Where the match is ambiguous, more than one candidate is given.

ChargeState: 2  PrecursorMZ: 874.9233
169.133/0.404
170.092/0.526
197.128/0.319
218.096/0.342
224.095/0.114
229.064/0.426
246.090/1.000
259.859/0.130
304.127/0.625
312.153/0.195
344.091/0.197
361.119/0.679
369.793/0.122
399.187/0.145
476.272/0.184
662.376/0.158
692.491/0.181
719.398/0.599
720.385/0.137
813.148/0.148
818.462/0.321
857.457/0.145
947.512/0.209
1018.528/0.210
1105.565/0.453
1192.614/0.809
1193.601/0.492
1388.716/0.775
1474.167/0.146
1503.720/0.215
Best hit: NMDPVSSAEVGSVSLEK
Confidence: 0.99
Mods: none
Molecular formula: C72H121N19O29S
Calculated monoisotopic mass: 1747.8298 Da
Share of listed intensity explained: 71%
From protein: G protein regulated inducer of neurite outgrowth 1 (GPRIN1, F1N748)
Location: 381-397
Protein's organism: Bos taurus
Neutral mass: 1747.832 Da
Order not fixed by the main ion series: N1-M2, P4-V5, S12-V13, S14-K17
Assignments: 169.13 internal PV-CO | 197.13 internal PV | 218.10 a2 | 229.06 b2-NH3 | 246.09 b2 | 312.15 internal DPV | 344.09 b3-NH3 | 361.12 b3 | 399.19 internal DPVS | 476.27 y4 | 662.38 y6 | 719.40 y7 | 818.46 y8 | 947.51 y9 | 1018.53 y10 | 1105.57 y11 | 1192.61 y12 | 1388.72 y14

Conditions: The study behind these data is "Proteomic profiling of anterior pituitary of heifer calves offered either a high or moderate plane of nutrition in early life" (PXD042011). organism=Bos taurus. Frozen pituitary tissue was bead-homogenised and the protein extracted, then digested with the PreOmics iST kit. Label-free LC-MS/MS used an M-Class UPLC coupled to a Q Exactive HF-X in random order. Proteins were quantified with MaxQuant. Recorded for this sample: material: anterior pituitary; treatment: high plane of nutrition; time: 21 weeks of age. For digestion, trypsin was used. Which fragmentation method? HCD.